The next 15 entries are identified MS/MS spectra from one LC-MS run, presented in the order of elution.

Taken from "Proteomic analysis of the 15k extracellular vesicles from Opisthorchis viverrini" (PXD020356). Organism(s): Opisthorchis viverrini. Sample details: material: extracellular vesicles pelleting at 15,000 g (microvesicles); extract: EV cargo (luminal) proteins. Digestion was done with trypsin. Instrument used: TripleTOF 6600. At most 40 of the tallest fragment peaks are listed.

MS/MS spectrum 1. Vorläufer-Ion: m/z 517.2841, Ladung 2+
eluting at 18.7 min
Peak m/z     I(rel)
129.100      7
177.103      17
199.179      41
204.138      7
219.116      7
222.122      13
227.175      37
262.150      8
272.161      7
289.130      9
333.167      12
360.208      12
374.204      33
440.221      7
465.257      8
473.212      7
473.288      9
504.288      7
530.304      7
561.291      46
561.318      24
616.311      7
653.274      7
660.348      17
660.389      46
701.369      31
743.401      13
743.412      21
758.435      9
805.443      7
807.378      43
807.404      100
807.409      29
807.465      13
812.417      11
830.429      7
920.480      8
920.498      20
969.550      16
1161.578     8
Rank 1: LIM[+15.9949]VGSGGVGK
Estimated confidence: 0.90
Lower-ranked matches: none in contention
Elemental formula: C44H80N12O14S
Explained intensity: 42%
Backbone bonds with an ion: 6 of 10
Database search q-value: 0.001
Observed mass: 1032.554 Da
Peaks accounted for:
199.179 → a2
204.138 → y2
227.175 → b2
374.204 → b3
473.288 → b4
530.304 → b5
561.291 → y7
743.401 → y9-CH4SO
807.404 → y9
830.429 → b9
920.480 → y10

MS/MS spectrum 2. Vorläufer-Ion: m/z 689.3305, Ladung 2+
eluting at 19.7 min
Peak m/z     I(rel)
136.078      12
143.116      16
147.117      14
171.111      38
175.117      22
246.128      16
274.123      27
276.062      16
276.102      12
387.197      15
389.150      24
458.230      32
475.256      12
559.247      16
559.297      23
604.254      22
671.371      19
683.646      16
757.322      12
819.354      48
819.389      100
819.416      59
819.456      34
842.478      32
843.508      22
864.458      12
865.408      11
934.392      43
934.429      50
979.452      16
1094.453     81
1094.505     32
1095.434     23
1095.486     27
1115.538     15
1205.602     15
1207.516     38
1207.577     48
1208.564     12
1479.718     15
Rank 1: AVIC[+57.0215]DPTYAPDR
Estimated confidence: 0.99
Lower-ranked matches: none in contention
Elemental formula: C59H92N16O20S
Explained intensity: 37%
Backbone bonds with an ion: 7 of 11
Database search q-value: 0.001
Observed mass: 1376.646 Da
Peaks accounted for:
143.116 → a2
171.111 → b2
175.117 → y1
387.197 → y3
458.230 → y4
559.247 → b5
819.389 → y7
934.429 → y8
1094.453 → y9
1207.516 → y10

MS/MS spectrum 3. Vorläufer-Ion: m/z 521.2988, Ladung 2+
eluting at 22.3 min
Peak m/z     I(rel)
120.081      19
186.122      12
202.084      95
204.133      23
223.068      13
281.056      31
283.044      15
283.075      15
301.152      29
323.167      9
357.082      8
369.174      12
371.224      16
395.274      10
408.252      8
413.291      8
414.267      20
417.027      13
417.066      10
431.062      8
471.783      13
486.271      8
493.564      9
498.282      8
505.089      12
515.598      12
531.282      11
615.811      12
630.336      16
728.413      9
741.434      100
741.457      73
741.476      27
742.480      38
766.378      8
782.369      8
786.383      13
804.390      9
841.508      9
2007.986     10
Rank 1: SNVPILVDGK
Estimated confidence: 0.85
Lower-ranked matches: anything else, probability 0.15
Elemental formula: C46H80N12O15
Explained intensity: 31%
Backbone bonds with an ion: 3 of 9
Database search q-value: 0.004
Protein: Glucose-6-phosphate isomerase (X801_05037, A0A1S8WXB4)
Observed mass: 1040.583 Da
Peaks accounted for:
202.084 → b2
204.133 → y2
301.152 → b3
371.224 → y7^2+
741.457 → y7

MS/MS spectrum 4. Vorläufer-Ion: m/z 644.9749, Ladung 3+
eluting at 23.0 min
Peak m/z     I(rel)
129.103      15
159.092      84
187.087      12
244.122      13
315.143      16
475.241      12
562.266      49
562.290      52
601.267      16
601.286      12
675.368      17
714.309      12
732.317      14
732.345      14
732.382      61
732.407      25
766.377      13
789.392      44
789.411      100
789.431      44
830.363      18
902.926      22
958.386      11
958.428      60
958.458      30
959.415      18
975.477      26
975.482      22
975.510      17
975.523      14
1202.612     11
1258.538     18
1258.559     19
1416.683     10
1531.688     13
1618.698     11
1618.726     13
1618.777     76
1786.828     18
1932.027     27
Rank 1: GAWSDKSPEWGGISAQEK
Estimated confidence: 0.99
Lower-ranked matches: none in contention
Elemental formula: C85H125N23O29
Explained intensity: 62%
Backbone bonds with an ion: 11 of 17
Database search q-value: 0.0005
Observed mass: 1931.903 Da
Peaks accounted for:
129.103 → y1-H2O
159.092 → immonium W
315.143 → b3
562.290 → y5
601.267 → b11^2+
601.286 → y11^2+
675.368 → y6
714.309 → b7-H2O
732.345 → b7
732.382 → y7
766.377 → y14^2+
789.411 → y8
902.926 → y16^2+
958.428 → b9
958.458 → y9-NH3
975.482 → y9
1258.559 → b12
1416.683 → y13
1618.777 → y15
1786.828 → b17

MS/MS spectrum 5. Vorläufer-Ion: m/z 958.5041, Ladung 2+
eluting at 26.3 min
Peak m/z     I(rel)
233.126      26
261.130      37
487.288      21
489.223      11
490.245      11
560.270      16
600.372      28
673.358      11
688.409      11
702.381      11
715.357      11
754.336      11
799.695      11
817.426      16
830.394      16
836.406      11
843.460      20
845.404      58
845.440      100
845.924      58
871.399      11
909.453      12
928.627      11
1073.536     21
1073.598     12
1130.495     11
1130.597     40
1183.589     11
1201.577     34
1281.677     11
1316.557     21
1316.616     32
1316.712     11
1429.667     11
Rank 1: LLPYLDAGPENTEDKLK
Estimated confidence: 0.90
Lower-ranked matches: none in contention
Elemental formula: C86H138N20O29
Explained intensity: 31%
Backbone bonds with an ion: 5 of 16
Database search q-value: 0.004
Protein: Uncharacterized protein (X801_07105, A0A1S8WRW1)
Observed mass: 1914.994 Da
Peaks accounted for:
487.288 → b4
560.270 → int PYLDA
600.372 → b5
715.357 → y13^2+
836.406 → y15-H2O^2+
843.460 → b8
845.404 → y15^2+
1073.536 → y9
1183.589 → b11
1316.616 → y12

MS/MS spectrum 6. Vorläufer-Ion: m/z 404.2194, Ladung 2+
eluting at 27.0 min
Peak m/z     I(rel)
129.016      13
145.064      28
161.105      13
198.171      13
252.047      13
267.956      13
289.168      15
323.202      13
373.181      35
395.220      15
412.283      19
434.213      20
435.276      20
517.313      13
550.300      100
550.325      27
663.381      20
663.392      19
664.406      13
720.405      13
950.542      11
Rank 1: SGLDIFR
Estimated confidence: 0.98
Lower-ranked matches: none in contention
Elemental formula: C36H58N10O11
Explained intensity: 37%
Backbone bonds with an ion: 4 of 6
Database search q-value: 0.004
Observed mass: 806.424 Da
Peaks accounted for:
395.220 → precursor-H2O^2+
435.276 → y3
550.300 → y4
663.381 → y5
720.405 → y6

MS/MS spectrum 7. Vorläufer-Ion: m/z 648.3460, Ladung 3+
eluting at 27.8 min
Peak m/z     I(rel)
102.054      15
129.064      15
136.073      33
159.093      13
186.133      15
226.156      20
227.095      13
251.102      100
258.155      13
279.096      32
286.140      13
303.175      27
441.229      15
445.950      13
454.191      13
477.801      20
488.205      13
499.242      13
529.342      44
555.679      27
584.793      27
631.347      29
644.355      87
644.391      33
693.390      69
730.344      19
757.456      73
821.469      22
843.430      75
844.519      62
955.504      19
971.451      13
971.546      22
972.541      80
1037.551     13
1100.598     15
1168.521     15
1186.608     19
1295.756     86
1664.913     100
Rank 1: DYPKPEIQQSIDLIQR
Estimated confidence: 0.90
Lower-ranked matches: none in contention
Elemental formula: C86H139N23O28
Explained intensity: 48%
Backbone bonds with an ion: 7 of 15
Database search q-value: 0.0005
Observed mass: 1942.016 Da
Peaks accounted for:
102.054 → immonium E
136.073 → immonium Y
226.156 → int PK
251.102 → a2
279.096 → b2
303.175 → y2
529.342 → y4
693.390 → int PKPEIQ
730.344 → b6
757.456 → y6
955.504 → y8-NH3
972.541 → y8
1100.598 → y9
1664.913 → y14

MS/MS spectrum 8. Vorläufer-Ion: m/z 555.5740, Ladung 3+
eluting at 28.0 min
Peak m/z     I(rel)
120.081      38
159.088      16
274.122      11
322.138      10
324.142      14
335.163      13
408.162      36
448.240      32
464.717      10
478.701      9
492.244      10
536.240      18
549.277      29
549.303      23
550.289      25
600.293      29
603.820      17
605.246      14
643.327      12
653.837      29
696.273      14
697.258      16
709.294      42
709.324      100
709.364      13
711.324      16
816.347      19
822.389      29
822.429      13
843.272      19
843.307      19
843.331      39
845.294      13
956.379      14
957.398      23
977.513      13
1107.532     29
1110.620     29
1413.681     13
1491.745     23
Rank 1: WHPDC[+57.0215]FLC[+57.0215]TIC[+57.0215]R
Estimated confidence: 0.90
Lower-ranked matches: none in contention
Elemental formula: C72H105N21O19S3
Explained intensity: 34%
Backbone bonds with an ion: 5 of 11
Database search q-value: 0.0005
Observed mass: 1663.700 Da
Peaks accounted for:
120.081 → immonium F
159.088 → immonium W
324.142 → b2
448.240 → y3
478.701 → b7^2+
549.277 → y4
709.324 → y5
822.389 → y6
843.331 → b6

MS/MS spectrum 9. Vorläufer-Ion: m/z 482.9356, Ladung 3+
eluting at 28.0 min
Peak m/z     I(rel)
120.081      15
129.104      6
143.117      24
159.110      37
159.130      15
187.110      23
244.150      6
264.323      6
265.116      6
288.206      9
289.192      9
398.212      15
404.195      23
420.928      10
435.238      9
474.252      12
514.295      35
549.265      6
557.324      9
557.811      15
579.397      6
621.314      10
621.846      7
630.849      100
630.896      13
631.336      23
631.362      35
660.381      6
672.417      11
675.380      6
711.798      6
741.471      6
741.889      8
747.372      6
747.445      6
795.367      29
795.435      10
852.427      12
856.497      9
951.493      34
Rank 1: SVFGSLDKVPELR
Estimated confidence: 0.99
Lower-ranked matches: none in contention
Elemental formula: C65H107N17O20
Explained intensity: 40%
Backbone bonds with an ion: 6 of 12
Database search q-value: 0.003
Protein: cAMP-dependent protein kinase type II regulatory subunit (T265_12640, A0A075AJF8)
Observed mass: 1445.785 Da
Peaks accounted for:
120.081 → immonium F
159.110 → a2
187.110 → b2
288.206 → y2
514.295 → y4
557.324 → y10^2+
621.846 → y11-H2O^2+
630.849 → y11^2+
741.471 → y6
856.497 → y7

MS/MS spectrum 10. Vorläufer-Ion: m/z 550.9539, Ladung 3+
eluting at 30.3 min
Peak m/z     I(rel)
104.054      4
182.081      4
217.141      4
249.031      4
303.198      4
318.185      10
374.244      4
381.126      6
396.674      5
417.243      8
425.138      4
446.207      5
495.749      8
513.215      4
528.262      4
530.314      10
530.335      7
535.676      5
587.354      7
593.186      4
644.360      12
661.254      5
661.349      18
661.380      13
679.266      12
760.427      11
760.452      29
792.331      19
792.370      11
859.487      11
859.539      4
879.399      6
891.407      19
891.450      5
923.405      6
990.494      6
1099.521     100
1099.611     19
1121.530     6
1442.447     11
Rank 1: EHADPEIVVMLVGNK
Estimated confidence: 0.90
Lower-ranked matches: none in contention
Elemental formula: C72H119N19O23S
Explained intensity: 25%
Backbone bonds with an ion: 6 of 14
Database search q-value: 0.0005
Observed mass: 1649.840 Da
Peaks accounted for:
104.054 → immonium M
396.674 → b7^2+
417.243 → y4
446.207 → b8^2+
495.749 → b9^2+
530.335 → y5
661.254 → b6-H2O
661.380 → y6
679.266 → b6
760.427 → y7
891.407 → b8
990.494 → b9
1121.530 → b10

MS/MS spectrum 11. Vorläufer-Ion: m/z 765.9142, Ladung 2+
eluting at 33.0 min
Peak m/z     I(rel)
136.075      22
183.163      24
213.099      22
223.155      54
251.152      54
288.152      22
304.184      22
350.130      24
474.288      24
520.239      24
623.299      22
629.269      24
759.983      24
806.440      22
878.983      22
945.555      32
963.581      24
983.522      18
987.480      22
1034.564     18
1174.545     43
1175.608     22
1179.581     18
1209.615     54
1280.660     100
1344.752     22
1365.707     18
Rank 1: HLAWDYAIGFPIK
Estimated confidence: 0.90
Lower-ranked matches: none in contention
Elemental formula: C76H107N17O17
Explained intensity: 47%
Backbone bonds with an ion: 4 of 12
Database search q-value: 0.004
Protein: Succinate dehydrogenase, cytochrome b556 subunit (X801_10216, A0A1S8WHT1)
Observed mass: 1529.814 Da
Peaks accounted for:
136.075 → immonium Y
223.155 → a2
251.152 → b2
350.130 → int DYA
623.299 → b5
1174.545 → b10
1209.615 → y10
1280.660 → y11

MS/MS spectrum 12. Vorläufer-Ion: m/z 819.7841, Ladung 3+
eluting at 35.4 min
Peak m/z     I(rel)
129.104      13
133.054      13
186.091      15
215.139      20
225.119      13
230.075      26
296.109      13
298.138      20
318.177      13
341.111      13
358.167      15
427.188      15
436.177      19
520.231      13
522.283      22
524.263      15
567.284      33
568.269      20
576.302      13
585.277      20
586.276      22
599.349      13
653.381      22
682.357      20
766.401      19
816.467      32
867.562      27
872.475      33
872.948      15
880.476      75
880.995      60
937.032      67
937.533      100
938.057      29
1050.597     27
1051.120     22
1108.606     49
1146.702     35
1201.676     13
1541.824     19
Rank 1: ELDNLLQDEQIAHAPILILGNK
Estimated confidence: 0.90
Lower-ranked matches: none in contention
Elemental formula: C109H181N29O35
Explained intensity: 48%
Backbone bonds with an ion: 7 of 21
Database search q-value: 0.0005
Protein: small monomeric GTPase (T265_02549, A0A074ZVD3)
Observed mass: 2456.330 Da
Peaks accounted for:
129.104 → y1-H2O
215.139 → a2
318.177 → y3
358.167 → b3
567.284 → b5-H2O
568.269 → b5-NH3
585.277 → b5
816.467 → y15^2+
867.562 → y8
880.476 → y16^2+
937.032 → y17^2+
937.533 → y17^2+ 13C
1050.597 → y19^2+
1146.702 → y11

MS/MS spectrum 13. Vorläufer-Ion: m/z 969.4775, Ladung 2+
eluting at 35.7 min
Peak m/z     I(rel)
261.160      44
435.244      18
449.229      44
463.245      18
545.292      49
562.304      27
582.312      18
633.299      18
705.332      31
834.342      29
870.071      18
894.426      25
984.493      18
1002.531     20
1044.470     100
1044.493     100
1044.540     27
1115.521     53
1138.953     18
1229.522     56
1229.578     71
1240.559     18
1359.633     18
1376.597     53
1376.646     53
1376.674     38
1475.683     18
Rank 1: LFMAVFNAPIEC[+57.0215]PIC[+57.0215]R
Estimated confidence: 0.90
Lower-ranked matches: none in contention
Elemental formula: C87H136N22O22S3
Explained intensity: 45%
Backbone bonds with an ion: 7 of 15
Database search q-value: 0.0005
Protein: C2 domain protein (T265_00960, A0A075A017)
Observed mass: 1936.940 Da
Peaks accounted for:
261.160 → b2
435.244 → a4
463.245 → b4
545.292 → y4
562.304 → b5
1044.493 → y8
1115.521 → y9
1229.578 → y10
1359.633 → y11-NH3
1376.646 → y11

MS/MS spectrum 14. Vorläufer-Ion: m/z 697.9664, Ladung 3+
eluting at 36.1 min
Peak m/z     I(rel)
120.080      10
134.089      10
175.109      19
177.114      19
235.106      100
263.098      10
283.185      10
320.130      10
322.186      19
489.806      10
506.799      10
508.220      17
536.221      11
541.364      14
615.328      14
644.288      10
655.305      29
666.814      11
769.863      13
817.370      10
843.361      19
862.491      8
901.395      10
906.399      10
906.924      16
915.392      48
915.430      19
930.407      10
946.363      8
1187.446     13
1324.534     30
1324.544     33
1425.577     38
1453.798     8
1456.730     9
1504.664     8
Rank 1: DFGSFITHEENC[+57.0215]FADFR
Estimated confidence: 0.90
Lower-ranked matches: none in contention
Elemental formula: C93H126N24O30S
Explained intensity: 51%
Backbone bonds with an ion: 6 of 16
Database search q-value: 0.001
Protein: Dynein light chain (T265_01476, A0A074ZZB7)
Observed mass: 2090.877 Da
Peaks accounted for:
120.080 → immonium F
235.106 → a2
263.098 → b2
322.186 → y2
536.221 → b5-H2O
655.305 → y5
843.361 → y13^2+
906.399 → y15-H2O^2+
915.392 → y15^2+
1324.534 → y10
1425.577 → y11

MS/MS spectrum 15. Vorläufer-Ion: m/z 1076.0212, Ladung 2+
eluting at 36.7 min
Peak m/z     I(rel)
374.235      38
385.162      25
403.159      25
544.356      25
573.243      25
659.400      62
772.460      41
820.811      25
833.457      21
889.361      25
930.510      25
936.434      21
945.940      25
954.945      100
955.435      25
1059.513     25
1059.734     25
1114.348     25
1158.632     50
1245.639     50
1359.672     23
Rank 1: ELC[+57.0215]PEYNSVESAIDGLINK
Estimated confidence: 0.90
Lower-ranked matches: none in contention
Elemental formula: C92H147N23O34S
Explained intensity: 54%
Backbone bonds with an ion: 8 of 18
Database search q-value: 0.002
Observed mass: 2150.028 Da
Peaks accounted for:
374.235 → y3
403.159 → b3
544.356 → y5
772.460 → y7
930.510 → y9
945.940 → y17-H2O^2+
954.945 → y17^2+
1158.632 → y11
1245.639 → y12